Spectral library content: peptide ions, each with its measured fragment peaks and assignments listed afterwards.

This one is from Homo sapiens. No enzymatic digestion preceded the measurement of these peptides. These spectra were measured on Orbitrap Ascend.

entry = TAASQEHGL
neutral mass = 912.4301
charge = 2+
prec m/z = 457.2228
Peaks
110.071 (0.083) imm H
112.051 (0.022)
120.044 (0.029)
129.102 (0.027)
131.082 (0.044) int(AS-CO)
132.102 (0.024) y(1)
136.076 (0.022)
141.103 (0.026)
145.097 (0.732) a(2)
152.057 (0.025)
159.077 (0.039) int(AS)
169.061 (0.034)
172.097 (0.120)
186.087 (0.024)
195.088 (0.035) int(HG)
212.104 (0.031)
219.098 (0.070)
219.134 (0.026)
223.496 (0.021)
226.119 (0.067) b(3)-H2O
233.149 (0.022)
244.129 (0.041) b(3)
267.110 (0.029) int(EH)
286.176 (0.029)
297.154 (0.029)
307.165 (0.031)
312.191 (0.103)
326.181 (0.195) y(3)
335.662 (0.023) y(6)++
336.165 (0.029)
345.177 (0.279)
347.370 (0.025)
352.621 (0.022)
383.180 (0.040)
397.689 (0.028) y(8)-H2O++
400.989 (0.029)
413.071 (0.042)
421.181 (0.026)
429.272 (0.026)
439.253 (0.030)
455.226 (0.079) y(4)
482.200 (0.066) int(SQEH)
525.242 (0.112)
553.239 (0.089)
566.257 (0.027) y(5)-NH3
583.281 (0.054) y(5)
597.262 (0.032)
610.260 (0.035)
622.287 (0.028)
635.282 (0.036)
656.091 (0.038)
670.315 (0.448) y(6)
694.304 (0.032)
696.332 (0.038)
702.323 (0.033)
703.374 (0.071)
714.750 (0.032)
723.343 (0.152) y(7)-H2O
741.353 (1.000) y(7)
802.805 (0.035)
812.392 (0.147) y(8)
817.422 (0.070)
820.968 (0.038)
913.402 (0.097)
END
Assignment confidence: 99%

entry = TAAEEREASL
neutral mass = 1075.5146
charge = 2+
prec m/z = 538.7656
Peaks
110.071 (0.021)
112.050 (0.019)
118.123 (0.016)
120.081 (0.023)
132.102 (0.037) y(1)
135.035 (0.022)
136.062 (0.031)
136.076 (0.022)
145.097 (0.314) a(2)
149.045 (0.018)
151.042 (0.019)
152.057 (0.034)
156.626 (0.013)
166.053 (0.025)
170.523 (0.013)
173.092 (0.140) b(2)
173.128 (0.024)
180.816 (0.013)
184.073 (0.035)
186.123 (0.014)
199.108 (0.017)
201.087 (0.021) int(AE)
201.123 (0.015) y(2)-H2O
213.086 (0.013)
219.134 (0.074) y(2)
221.085 (0.018)
223.065 (0.013)
223.081 (0.019)
231.098 (0.012)
244.130 (0.029) b(3)
282.052 (0.041)
293.341 (0.013)
299.062 (0.013)
302.061 (0.013)
305.517 (0.015)
345.748 (0.013)
346.975 (0.014)
348.694 (0.014)
373.171 (0.019) b(4)
416.036 (0.016)
417.035 (0.050)
429.701 (0.015) b(8)++
464.686 (0.017)
507.071 (0.017)
520.257 (0.031)
561.096 (0.056)
565.088 (0.102)
599.114 (0.019)
601.109 (0.020)
658.321 (0.029) b(6)
686.311 (0.032)
704.359 (0.178) y(6)
714.731 (0.019)
773.343 (0.063)
787.361 (0.036) b(7)
815.388 (0.040) y(7)-H2O
830.400 (0.026) a(8)
833.401 (0.257) y(7)
858.396 (0.124) b(8)
886.426 (0.030) y(8)-H2O
904.438 (1.000) y(8)
934.022 (0.021)
945.429 (0.097) b(9)
975.473 (0.079) y(9)
END
Assignment confidence: 99%

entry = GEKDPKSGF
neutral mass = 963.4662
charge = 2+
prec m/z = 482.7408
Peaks
112.051 (0.038)
114.841 (0.037)
118.123 (0.051)
120.081 (0.121) imm F
129.102 (0.405)
129.727 (0.028)
136.062 (0.040)
141.066 (0.092)
150.059 (0.055)
152.057 (0.085)
159.077 (0.079) a(2)
166.053 (0.299)
166.086 (0.128) y(1)
173.092 (0.052)
177.217 (0.038)
181.098 (0.049)
186.124 (0.249)
187.071 (0.060) b(2)
192.741 (0.032)
199.109 (0.061)
209.092 (0.041)
223.108 (0.071) y(2)
226.119 (0.067)
226.155 (0.185) int(PK)
237.090 (0.075)
279.762 (0.036)
326.140 (0.043)
341.183 (0.059) int(KDP)
381.196 (0.078) y(7)-NH3++
409.208 (0.050)
412.183 (0.089) b(4)-H2O
423.376 (0.042)
427.144 (0.045)
430.194 (0.364) b(4)
473.733 (0.099) prec-H2O++
517.274 (0.047) y(5)-H2O
535.287 (1.000) y(5)
650.315 (0.161) y(6)
778.409 (0.414) y(7)
822.577 (0.061)
850.078 (0.058)
964.470 (0.592) prec
965.297 (0.567)
END
Assignment confidence: 99%

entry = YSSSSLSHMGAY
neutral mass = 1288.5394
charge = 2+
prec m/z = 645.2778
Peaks
112.051 (0.037)
113.006 (0.038)
119.049 (0.048)
120.081 (0.040)
120.393 (0.035)
120.929 (0.047)
120.942 (0.041)
120.956 (0.084)
120.979 (0.056)
120.987 (0.077)
121.001 (0.193)
121.009 (0.101)
121.023 (0.297)
121.042 (0.313)
121.063 (0.179)
121.099 (0.039)
121.122 (0.051)
133.086 (0.053)
135.034 (0.094)
136.062 (0.102)
136.076 (0.599) imm Y
148.602 (0.041)
152.057 (0.094)
163.607 (0.036)
165.055 (0.103)
170.830 (0.035)
173.129 (0.037)
178.086 (0.080)
182.082 (0.146) y(1)
184.074 (0.101)
203.104 (0.051)
223.108 (0.296) a(2)
233.092 (0.050) b(2)-H2O
241.147 (0.077)
241.166 (0.131)
251.104 (0.114) b(2)
354.177 (0.052)
371.204 (0.591)
433.219 (0.051)
502.217 (0.070)
546.311 (0.085)
565.289 (0.051)
571.292 (0.067)
578.242 (0.067) y(5)
580.299 (0.071)
623.263 (0.066)
636.776 (0.052) prec-NH3++
636.842 (0.188)
639.191 (0.057)
665.273 (0.150) y(6)
730.317 (0.060)
771.347 (0.063)
778.355 (0.083) y(7)
858.375 (0.114)
865.391 (0.177) y(8)
919.500 (1.000)
945.420 (0.078)
952.420 (0.131) y(9)
1021.430 (0.065) y(10)-H2O
1039.451 (0.300) y(10)
1108.483 (0.089) b(11)
1126.492 (0.176) y(11)
1176.615 (0.310)
END
Assignment confidence: 99%